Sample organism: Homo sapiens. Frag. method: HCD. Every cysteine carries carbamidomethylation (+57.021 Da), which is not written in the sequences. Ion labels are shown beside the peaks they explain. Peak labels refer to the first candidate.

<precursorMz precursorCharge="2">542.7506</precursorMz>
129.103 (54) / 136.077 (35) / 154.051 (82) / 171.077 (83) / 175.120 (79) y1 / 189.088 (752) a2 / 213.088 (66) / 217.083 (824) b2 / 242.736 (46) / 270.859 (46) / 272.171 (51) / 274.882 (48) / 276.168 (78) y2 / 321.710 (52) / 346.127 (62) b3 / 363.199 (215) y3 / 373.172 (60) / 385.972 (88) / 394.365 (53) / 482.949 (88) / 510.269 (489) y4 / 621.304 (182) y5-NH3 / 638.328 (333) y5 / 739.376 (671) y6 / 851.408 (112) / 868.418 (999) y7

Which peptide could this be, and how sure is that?
SEETQFSTR
Assignment confidence: firm

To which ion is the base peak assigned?
Assignment for m/z 868.418: y7, i.e. the last 7 residues (ETQFSTR), charge 1+.

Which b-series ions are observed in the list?
b2 and b3.

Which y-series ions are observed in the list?
y1, y2, y3, y4, y5, y6 and y7.